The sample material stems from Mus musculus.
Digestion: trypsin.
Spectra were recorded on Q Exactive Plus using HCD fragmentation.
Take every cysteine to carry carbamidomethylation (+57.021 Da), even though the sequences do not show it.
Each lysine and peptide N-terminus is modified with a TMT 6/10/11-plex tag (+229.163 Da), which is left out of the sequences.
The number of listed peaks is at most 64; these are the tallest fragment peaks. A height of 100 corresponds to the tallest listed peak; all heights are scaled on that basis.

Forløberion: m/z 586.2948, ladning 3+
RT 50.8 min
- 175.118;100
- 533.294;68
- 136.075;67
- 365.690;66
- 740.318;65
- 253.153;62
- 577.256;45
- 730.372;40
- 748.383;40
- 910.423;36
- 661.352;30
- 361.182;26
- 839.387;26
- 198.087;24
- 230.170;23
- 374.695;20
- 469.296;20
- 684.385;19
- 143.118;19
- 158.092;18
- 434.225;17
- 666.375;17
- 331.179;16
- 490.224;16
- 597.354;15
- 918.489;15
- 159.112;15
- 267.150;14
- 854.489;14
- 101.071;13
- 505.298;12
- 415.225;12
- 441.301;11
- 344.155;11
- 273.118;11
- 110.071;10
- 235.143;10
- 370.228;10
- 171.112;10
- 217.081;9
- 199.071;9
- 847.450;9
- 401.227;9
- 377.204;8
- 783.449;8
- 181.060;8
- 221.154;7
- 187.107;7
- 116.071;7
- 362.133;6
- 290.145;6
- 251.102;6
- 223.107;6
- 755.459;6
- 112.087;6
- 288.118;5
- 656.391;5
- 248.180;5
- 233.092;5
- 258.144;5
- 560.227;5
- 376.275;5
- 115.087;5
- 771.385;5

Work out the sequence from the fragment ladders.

For the precursor at m/z 586.2948 in charge state 3+, the neutral mass is 1755.863 Da.

From a start of water plus a proton (19.018), the y ions read from the C-terminal end:
y1 175.118: +156.100 = R
y2 290.145: +115.027 = D
y3 361.182: +71.037 = A
y4 490.224: +129.042 = E
y5 577.256: +87.032 = S
y6 740.318: +163.062 = Y
y7 839.387: +99.069 = V
y8 910.423: +71.036 = A
From the last y ion up to MH+: 846.45 = a gap that this step does not resolve

We read the b series from the N-terminus, starting from a proton (1.007):
b1 377.204: +376.197 = M(+15.99) with the terminal +229.16
b2 434.225: +57.021 = G
b3 533.294: +99.069 = V
b4 661.352: +128.058 = Q
b5 748.383: +87.031 = S
b6 847.450: +99.067 = V
b7 918.489: +71.039 = A

The peptide assignment is M[+15.9949]GVQSVAVYSEADR, for which the calculated mass is 1755.866 Da.

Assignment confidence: 99%
Identified fragments: 175.118 -> y1, 290.145 -> y2, 361.182 -> y3, 490.224 -> y4, 577.256 -> y5, 740.318 -> y6, 839.387 -> y7, 910.423 -> y8, 377.204 -> b1, 434.225 -> b2, 533.294 -> b3, 661.352 -> b4, 748.383 -> b5, 847.450 -> b6, 918.489 -> b7, 158.092 -> y1-NH3, 273.118 -> y2-NH3, 344.155 -> y3-NH3, 560.227 -> y5-NH3, 370.228 -> b2-CH4SO, 469.296 -> b3-CH4SO, 597.354 -> b4-CH4SO, 684.385 -> b5-CH4SO, 730.372 -> b5-H2O, 783.449 -> b6-CH4SO, 854.489 -> b7-CH4SO, 505.298 -> a3, 143.118 -> int. VA-CO, 159.112 -> int. SV-CO, 171.112 -> int. VA, 187.107 -> int. SV, 199.071 -> int. SE-H2O, 217.081 -> int. SE, 223.107 -> int. YS-CO, 233.092 -> int. YS-H2O, 251.102 -> int. YS, 258.144 -> int. SVA, 288.118 -> int. SEA, 101.071 -> imm(Q), 112.087 -> imm(R-NH3), 136.075 -> imm(Y), 230.170 -> whole tag